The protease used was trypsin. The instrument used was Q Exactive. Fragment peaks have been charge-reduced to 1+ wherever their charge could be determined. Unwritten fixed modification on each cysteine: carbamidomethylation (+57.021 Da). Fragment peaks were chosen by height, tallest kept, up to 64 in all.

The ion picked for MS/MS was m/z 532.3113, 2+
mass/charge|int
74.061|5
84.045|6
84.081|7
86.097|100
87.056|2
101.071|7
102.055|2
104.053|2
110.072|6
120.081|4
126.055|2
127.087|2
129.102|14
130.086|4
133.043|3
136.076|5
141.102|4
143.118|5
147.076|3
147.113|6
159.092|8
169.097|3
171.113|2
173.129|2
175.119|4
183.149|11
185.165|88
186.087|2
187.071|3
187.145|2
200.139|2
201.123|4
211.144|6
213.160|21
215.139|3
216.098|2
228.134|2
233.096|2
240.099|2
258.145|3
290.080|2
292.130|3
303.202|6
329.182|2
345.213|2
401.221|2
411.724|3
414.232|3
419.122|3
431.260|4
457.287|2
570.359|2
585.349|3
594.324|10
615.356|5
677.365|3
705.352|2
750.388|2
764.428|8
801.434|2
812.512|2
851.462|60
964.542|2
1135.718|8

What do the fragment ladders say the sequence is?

Precursor m/z 532.3113, charge 2+, neutral mass 1062.608 Da.

From a start of water plus a proton (19.018), the y ions read from the C-terminal end:
y1 147.113: +128.095 = K
y(n) 303.202: +156.089 = perhaps R, or G + V (order unknown)
y(n) 431.260: +128.058 = Q
y(n) 594.324: +163.064 = Y
y(n) 764.428: +170.104 = perhaps A + V, or G + L/I (order unknown)
y(n) 851.462: +87.034 = S
y(n) 964.542: +113.080 = L/I
Difference between MH+ and the last y ion: 99.07 = V

Reading, N- to C-terminus: VLS<gap 170.104>YQ<gap 156.089>K (unresolved stretches are given as masses). I and L are not distinguished.

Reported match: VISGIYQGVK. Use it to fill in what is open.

170.104: GI, 170.106 by calculation
156.089: GV, 156.090 by calculation
Total: 1062.607 Da calculated, 1062.608 Da from the precursor.

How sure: 0.99
Explained peaks:
m/z 84.05: immonium Q-17
m/z 84.08: immonium K-17
m/z 86.10: immonium L/I
m/z 101.07: immonium Q
m/z 129.10: y(1)-18
m/z 130.09: y(1)-17
m/z 136.08: immonium Y
m/z 143.12: internal-GI-28
m/z 147.11: y(1)
m/z 171.11: internal-GI
m/z 173.13: internal-IS-28
m/z 185.17: a(2)
m/z 186.09: internal-QG
m/z 201.12: internal-IS
m/z 213.16: b(2)
m/z 258.15: internal-ISG
m/z 292.13: internal-YQ
m/z 303.20: y(3)
m/z 414.23: y(4)-17
m/z 431.26: y(4)
m/z 594.32: y(5)
m/z 764.43: y(7)
m/z 851.46: y(8)
m/z 964.54: y(9)